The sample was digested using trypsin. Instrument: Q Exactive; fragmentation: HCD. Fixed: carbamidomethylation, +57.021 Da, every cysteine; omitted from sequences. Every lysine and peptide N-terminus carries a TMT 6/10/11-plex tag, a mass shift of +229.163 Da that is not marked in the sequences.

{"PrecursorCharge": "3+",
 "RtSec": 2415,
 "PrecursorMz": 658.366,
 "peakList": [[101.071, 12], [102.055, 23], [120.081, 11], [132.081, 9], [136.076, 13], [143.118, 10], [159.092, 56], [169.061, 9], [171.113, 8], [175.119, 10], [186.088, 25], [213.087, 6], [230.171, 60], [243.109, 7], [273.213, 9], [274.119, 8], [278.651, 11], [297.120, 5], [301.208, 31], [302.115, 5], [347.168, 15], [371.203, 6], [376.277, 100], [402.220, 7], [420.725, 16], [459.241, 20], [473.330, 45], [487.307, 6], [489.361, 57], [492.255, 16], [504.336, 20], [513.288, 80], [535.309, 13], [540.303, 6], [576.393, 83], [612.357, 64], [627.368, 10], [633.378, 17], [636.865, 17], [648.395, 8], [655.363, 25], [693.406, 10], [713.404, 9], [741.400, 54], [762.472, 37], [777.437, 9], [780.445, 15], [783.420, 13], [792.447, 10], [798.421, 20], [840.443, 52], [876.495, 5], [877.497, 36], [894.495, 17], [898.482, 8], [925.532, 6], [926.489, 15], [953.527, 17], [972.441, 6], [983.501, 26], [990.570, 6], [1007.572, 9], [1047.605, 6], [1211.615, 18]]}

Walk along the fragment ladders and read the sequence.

With m/z 658.366 and charge 3+, the precursor has a neutral mass of 1972.076 Da.

y series (read from the C-terminus; start 19.018, water plus a proton):
y1 376.277: +357.259 = K(+229.16)
y2 489.361: +113.084 = L/I
y3 576.393: +87.032 = S
y4 762.472: +186.079 = W
y5 877.497: +115.025 = D
y7 1047.605: +170.108 = possibly A + V, or G + L/I
Last y ion to MH+: 925.48 = an unread stretch

b series, read from the N-terminus, starting from a proton (1.007):
b1 301.208: +300.201 = A with the terminal +229.16
b3 513.288: +212.080 = possibly D + P
b4 612.357: +99.069 = V
b5 741.400: +129.043 = E
b6 798.421: +57.021 = G
b7 926.489: +128.068 = Q
b8 983.501: +57.012 = G
b10 1211.615: +228.114 = possibly D + L/I, or E + V

Across the two ladders, b 983.501 to the complement of y 877.497: 113.09 = L/I

Reading, N- to C-terminus: A[212.080 Da]VEGQGLDWSLK (unresolved stretches are given as masses). Each L may be isoleucine.

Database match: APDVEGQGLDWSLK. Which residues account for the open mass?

Gap 212.080 -> PD (212.080)
Peptide mass: 1972.067 Da (calculated).

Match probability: 99%
Fragment ions: 376.277 [y1], 489.361 [y2], 576.393 [y3], 762.472 [y4], 877.497 [y5], 1047.605 [y7], 301.208 [b1], 513.288 [b3], 612.357 [b4], 741.400 [b5], 798.421 [b6], 926.489 [b7], 983.501 [b8], 1211.615 [b10], 273.213 [a1], 713.404 [a5], 898.482 [a7], 143.118 [GL-CO internal], 171.113 [GL internal], 186.088 [GQ internal], 213.087 [PD internal], 243.109 [GQG internal], 274.119 [WS internal], 302.115 [DW internal], 101.071 [Q immonium], 102.055 [E immonium], 159.092 [W immonium], 230.171 [cleaved tag]